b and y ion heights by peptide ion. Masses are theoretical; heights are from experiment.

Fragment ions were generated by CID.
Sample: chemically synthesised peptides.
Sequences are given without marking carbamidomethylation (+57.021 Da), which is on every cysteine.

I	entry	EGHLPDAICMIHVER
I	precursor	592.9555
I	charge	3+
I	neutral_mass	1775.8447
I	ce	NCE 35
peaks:
175.119; 9 "y(1)" | 187.071; 3 "b(2)" | 202.119; 2 "y(3)^2+" | 219.111; 3 "b(4)^2+" | 267.637; 2 "b(5)^2+" |
270.648; 24 "y(4)^2+" | 304.162; 22 "y(2)" | 324.130; 62 "b(3)" | 325.151; 12 "b(6)^2+" | 327.190; 13 "y(5)^2+" |
403.230; 59 "y(3)" | 417.211; 6 "b(8)^2+" | 437.214; 77 "b(4)" | 472.726; 78 "y(7)^2+" | 497.227; 14 "b(9)^2+" |
529.268; 62 "y(8)^2+" | 534.267; 19 "b(5)" | 540.289; 139 "y(4)" | 564.786; 78 "y(9)^2+" | 619.289; 5 "b(11)^2+" |
622.300; 20 "y(10)^2+" | 649.294; 34 "b(6)" | 653.373; 62 "y(5)" | 670.826; 1000 "y(11)^2+" | 687.818; 18 "b(12)^2+" |
720.331; 25 "b(7)" | 727.368; 181 "y(12)^2+" | 737.352; 16 "b(13)^2+" | 784.413; 62 "y(6)" | 795.898; 22 "y(13)^2+" |
801.874; 35 "b(14)^2+" | 824.408; 1 "y(14)^2+" | 833.415; 23 "b(8)" | 944.444; 78 "y(7)" | 993.446; 7 "b(9)" |
1057.528; 8 "y(8)" | 1124.486; 8 "b(10)" | 1128.565; 3 "y(9)" | 1237.570; 5 "b(11)" | 1243.592; 2 "y(10)" |
1340.645; 1 "y(11)" | 1374.629; 1 "b(12)" | 1453.729; 1 "y(12)"

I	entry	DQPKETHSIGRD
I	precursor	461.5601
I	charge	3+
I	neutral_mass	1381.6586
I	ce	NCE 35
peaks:
134.045; 1 "y(1)" | 174.087; 1 "y(3)^2+" | 230.629; 1 "y(4)^2+" | 235.124; 1 "b(4)^2+" | 244.093; 171 "b(2)" |
274.145; 5 "y(5)^2+" | 290.146; 3 "y(2)" | 341.146; 7 "b(3)" | 342.675; 33 "y(6)^2+" | 347.167; 56 "y(3)" |
350.169; 1 "b(6)^2+" | 393.199; 220 "y(7)^2+" | 418.698; 97 "b(7)^2+" | 460.251; 1 "y(4)" | 462.215; 1 "b(8)^2+" |
469.241; 6 "b(4)" | 518.757; 6 "b(9)^2+" | 521.767; 47 "y(9)^2+" | 547.267; 264 "b(10)^2+" | 547.283; 264 "y(5)" |
570.294; 1000 "y(10)^2+" | 598.283; 117 "b(5)" | 625.318; 1 "b(11)^2+" | 634.323; 1 "y(11)^2+" | 684.342; 12 "y(6)" |
699.331; 11 "b(6)" | 785.390; 15 "y(7)" | 836.390; 4 "b(7)" | 914.433; 29 "y(8)" | 923.422; 1 "b(8)" |
1042.528; 1 "y(9)"

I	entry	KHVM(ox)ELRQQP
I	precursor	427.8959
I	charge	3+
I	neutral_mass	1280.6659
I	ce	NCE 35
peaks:
244.129; 10 "y(2)" | 256.636; 9 "b(4)^2+" | 266.161; 8 "b(2)" | 321.190; 37 "y(5)^2+" | 365.230; 37 "b(3)" |
372.188; 10 "y(3)" | 377.699; 63 "b(6)^2+" | 385.711; 21 "y(6)^2+" | 455.750; 35 "b(7)^2+" | 459.229; 11 "y(7)^2+" |
508.763; 11 "y(8)^2+" | 512.265; 11 "b(4)" | 519.779; 123 "b(8)^2+" | 528.289; 59 "y(4)" | 577.293; 56 "y(9)^2+" |
583.809; 1000 "b(9)^2+" | 641.308; 14 "b(5)" | 641.373; 14 "y(5)" | 754.392; 5 "b(6)" | 770.416; 12 "y(6)" |
910.493; 2 "b(7)" | 1038.551; 4 "b(8)"

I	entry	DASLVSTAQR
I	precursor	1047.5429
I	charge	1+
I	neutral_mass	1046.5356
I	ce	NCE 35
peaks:
303.178; 3 "y(2)" | 374.215; 10 "y(3)" | 387.187; 9 "b(4)" | 475.262; 12 "y(4)" | 486.256; 13 "b(5)" |
562.294; 13 "y(5)" | 573.288; 4 "b(6)" | 661.363; 16 "y(6)" | 674.336; 5 "b(7)" | 745.373; 5 "b(8)" |
774.447; 19 "y(7)" | 861.479; 32 "y(8)" | 873.431; 2 "b(9)" | 932.516; 1000 "y(9)"

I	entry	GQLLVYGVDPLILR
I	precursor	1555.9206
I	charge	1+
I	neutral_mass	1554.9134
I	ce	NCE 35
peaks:
511.324; 4 "b(5)" | 514.371; 7 "y(4)" | 611.424; 1000 "y(5)" | 674.387; 2 "b(6)" | 726.451; 7 "y(6)" |
882.541; 4 "y(8)" | 945.504; 1 "b(9)" | 1045.604; 8 "y(9)" | 1144.672; 3 "y(10)" | 1155.641; 4 "b(11)" |
1257.757; 3 "y(11)" | 1268.725; 10 "b(12)" | 1370.841; 11 "y(12)" | 1381.809; 10 "b(13)" | 1498.899; 2 "y(13)"

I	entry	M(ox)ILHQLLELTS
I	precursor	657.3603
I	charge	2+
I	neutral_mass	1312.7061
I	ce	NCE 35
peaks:
207.098; 22 "y(2)" | 320.168; 24 "b(5)^2+" | 320.182; 24 "y(3)" | 374.211; 3 "b(3)" | 433.252; 5 "b(7)^2+" |
449.224; 23 "y(4)" | 497.773; 114 "b(8)^2+" | 511.270; 1 "b(4)" | 527.301; 1 "y(9)^2+" | 554.315; 330 "b(9)^2+" |
562.308; 12 "y(5)" | 604.839; 1000 "b(10)^2+" | 639.328; 398 "b(5)" | 675.392; 1 "y(6)" | 752.412; 19 "b(6)" |
803.451; 1 "y(7)" | 865.496; 79 "b(7)" | 940.510; 4 "y(8)" | 994.539; 176 "b(8)" | 1053.594; 3 "y(9)" |
1107.623; 147 "b(9)" | 1208.671; 1 "b(10)"

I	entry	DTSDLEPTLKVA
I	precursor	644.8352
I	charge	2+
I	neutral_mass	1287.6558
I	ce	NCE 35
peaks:
189.123; 31 "y(2)" | 217.082; 14 "b(2)" | 304.114; 7 "b(3)" | 317.218; 95 "y(3)" | 379.226; 3 "y(7)^2+" |
419.141; 30 "b(4)" | 430.302; 28 "y(4)" | 493.282; 11 "y(9)^2+" | 531.350; 28 "y(5)" | 532.225; 139 "b(5)" |
536.798; 43 "y(10)^2+" | 550.777; 181 "b(10)^2+" | 600.311; 1000 "b(11)^2+" | 628.403; 451 "y(6)" | 661.268; 344 "b(6)" |
757.445; 159 "y(7)" | 758.320; 62 "b(7)" | 859.368; 30 "b(8)" | 870.529; 56 "y(8)" | 972.452; 260 "b(9)" |
985.556; 47 "y(9)" | 1072.589; 47 "y(10)" | 1100.547; 335 "b(10)" | 1173.636; 1 "y(11)" | 1199.615; 6 "b(11)"

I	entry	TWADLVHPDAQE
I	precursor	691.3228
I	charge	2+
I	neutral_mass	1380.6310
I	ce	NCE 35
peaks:
276.119; 22 "y(2)" | 288.134; 383 "b(2)" | 347.156; 18 "y(3)" | 359.171; 95 "b(3)" | 398.185; 1 "y(7)^2+" |
412.208; 34 "b(7)^2+" | 462.183; 6 "y(4)" | 474.198; 125 "b(4)" | 512.241; 4 "y(9)^2+" | 547.759; 19 "y(10)^2+" |
553.767; 18 "b(10)^2+" | 559.236; 545 "y(5)" | 587.282; 150 "b(5)" | 617.796; 658 "b(11)^2+" | 640.799; 65 "y(11)^2+" |
686.351; 2 "b(6)" | 696.295; 27 "y(6)" | 795.363; 371 "y(7)" | 823.410; 480 "b(7)" | 908.447; 196 "y(8)" |
920.462; 10 "b(8)" | 1023.474; 345 "y(9)" | 1035.489; 69 "b(9)" | 1094.511; 1000 "y(10)" | 1106.526; 166 "b(10)" |
1234.585; 122 "b(11)" | 1280.591; 3 "y(11)"

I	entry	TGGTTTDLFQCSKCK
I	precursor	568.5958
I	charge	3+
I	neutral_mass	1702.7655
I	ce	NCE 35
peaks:
159.076; 1 "b(2)" | 216.098; 20 "b(3)" | 218.123; 1 "y(3)^2+" | 307.143; 5 "y(2)" | 317.146; 34 "b(4)" |
341.654; 2 "y(5)^2+" | 418.193; 5 "b(5)" | 435.238; 2 "y(3)" | 479.218; 13 "y(7)^2+" | 519.241; 3 "b(6)" |
522.270; 6 "y(4)" | 593.273; 39 "y(9)^2+" | 634.268; 9 "b(7)" | 643.797; 151 "y(10)^2+" | 682.301; 12 "y(5)" |
694.321; 489 "y(11)^2+" | 744.845; 236 "y(12)^2+" | 747.352; 11 "b(8)" | 773.355; 1000 "y(13)^2+" | 779.337; 10 "b(14)^2+" |
801.866; 404 "y(14)^2+" | 810.360; 5 "y(6)" | 894.420; 2 "b(9)" | 957.428; 2 "y(7)" | 1022.479; 1 "b(10)" |
1070.512; 1 "y(8)" | 1182.510; 1 "b(11)" | 1185.539; 1 "y(9)" | 1269.542; 1 "b(12)"